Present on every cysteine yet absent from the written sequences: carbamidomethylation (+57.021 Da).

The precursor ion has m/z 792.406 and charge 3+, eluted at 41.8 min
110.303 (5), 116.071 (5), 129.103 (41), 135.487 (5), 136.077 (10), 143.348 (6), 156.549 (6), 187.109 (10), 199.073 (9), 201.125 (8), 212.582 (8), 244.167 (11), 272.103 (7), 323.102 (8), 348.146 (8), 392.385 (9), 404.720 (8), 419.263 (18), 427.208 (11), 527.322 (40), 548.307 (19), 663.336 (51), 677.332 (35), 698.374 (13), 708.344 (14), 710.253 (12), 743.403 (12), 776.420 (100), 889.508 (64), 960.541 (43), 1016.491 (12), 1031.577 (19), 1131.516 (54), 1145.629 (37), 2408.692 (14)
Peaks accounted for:
mz,ion
776.420,y7
889.508,y8
1131.516,b11
663.336,y6
960.541,y9
129.103,y1-H2O
527.322,b5
1145.629,y11
548.307,y5
1031.577,y10
419.263,y4
708.344,b14 2+
1016.491,b10
743.403,b7
201.125,y4-H2O 2+
First choice: KDLGLSESGEDVNAAILDESGKK
Posterior probability: 99%
Intensity explained: 73% | Backbone bonds with an ion: 12 of 22 | Organism: Homo sapiens | Observed mass: 2374.196 Da

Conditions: Material from Homo sapiens was analysed. Dissociation method: HCD.